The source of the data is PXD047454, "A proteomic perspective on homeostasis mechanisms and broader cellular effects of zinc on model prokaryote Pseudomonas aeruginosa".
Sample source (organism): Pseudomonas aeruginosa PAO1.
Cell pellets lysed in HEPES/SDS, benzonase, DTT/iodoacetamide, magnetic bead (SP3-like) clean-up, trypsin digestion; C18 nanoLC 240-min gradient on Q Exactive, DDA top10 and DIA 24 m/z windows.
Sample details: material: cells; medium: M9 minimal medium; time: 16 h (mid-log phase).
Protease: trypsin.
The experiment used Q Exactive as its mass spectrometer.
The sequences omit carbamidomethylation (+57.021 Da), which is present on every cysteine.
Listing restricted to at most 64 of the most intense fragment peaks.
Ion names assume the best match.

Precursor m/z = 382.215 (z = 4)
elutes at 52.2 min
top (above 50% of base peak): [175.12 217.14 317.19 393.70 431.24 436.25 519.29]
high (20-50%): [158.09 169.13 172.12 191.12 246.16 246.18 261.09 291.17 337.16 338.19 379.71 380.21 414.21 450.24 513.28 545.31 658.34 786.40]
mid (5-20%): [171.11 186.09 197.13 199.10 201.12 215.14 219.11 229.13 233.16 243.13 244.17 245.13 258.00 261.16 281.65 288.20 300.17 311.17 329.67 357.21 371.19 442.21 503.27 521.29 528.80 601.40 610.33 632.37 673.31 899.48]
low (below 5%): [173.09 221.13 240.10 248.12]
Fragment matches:
175.12	y1 +R
246.16	y2 +A
317.19	y3 +A
431.24	y4 +N
171.11	b2 +LG
658.34	b6
329.67	b6++
786.40	b7 +Q
393.70	b7++
899.48	b8 +I
450.24	b8++
158.09	y1-NH3
229.13	y2-NH3
300.17	y3-NH3
414.21	y4-NH3
513.28	y5-NH3
610.33	y6-NH3
503.27	b5-H2O
169.13	internal-PV-CO
186.09	internal-NA
197.13	internal-PV
311.17	internal-PVN
Assignment: LGVNHHQIPVNAAR (very high)
Mods: none
Molecular formula: C66H108N24O18
Calculated mass: 1524.8273 Da
Explained intensity: 51%
Bond coverage: 8 of 13
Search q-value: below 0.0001
Protein: Catalase A (katA, O52762)
Position in protein: 346-359
Neutral mass: 1524.831 Da